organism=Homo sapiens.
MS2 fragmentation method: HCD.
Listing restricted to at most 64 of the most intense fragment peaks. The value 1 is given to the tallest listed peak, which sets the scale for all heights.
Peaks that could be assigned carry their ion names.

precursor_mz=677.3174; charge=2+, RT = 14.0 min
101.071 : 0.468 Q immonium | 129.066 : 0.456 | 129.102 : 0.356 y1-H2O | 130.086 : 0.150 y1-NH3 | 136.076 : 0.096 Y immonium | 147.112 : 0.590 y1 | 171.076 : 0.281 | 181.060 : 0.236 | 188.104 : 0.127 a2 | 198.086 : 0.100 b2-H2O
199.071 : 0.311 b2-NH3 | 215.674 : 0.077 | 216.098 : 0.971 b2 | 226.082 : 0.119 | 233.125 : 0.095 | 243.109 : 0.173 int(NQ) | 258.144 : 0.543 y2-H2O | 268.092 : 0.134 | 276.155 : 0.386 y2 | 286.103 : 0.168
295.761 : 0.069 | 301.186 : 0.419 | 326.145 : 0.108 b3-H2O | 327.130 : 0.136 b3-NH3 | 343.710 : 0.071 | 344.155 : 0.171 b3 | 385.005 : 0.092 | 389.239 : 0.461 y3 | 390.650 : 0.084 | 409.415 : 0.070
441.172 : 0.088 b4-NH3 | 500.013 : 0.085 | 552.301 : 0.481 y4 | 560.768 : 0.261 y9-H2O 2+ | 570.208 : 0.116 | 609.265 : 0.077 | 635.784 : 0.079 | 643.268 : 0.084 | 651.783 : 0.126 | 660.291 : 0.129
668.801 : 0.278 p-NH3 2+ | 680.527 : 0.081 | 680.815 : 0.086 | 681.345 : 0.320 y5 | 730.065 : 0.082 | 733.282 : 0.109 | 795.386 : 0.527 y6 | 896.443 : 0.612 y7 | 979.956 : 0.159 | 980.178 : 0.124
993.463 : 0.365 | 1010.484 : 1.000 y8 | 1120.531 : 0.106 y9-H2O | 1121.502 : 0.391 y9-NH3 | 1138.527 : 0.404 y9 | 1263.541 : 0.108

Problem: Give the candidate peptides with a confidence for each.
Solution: TNQNTNEYLEK (99%)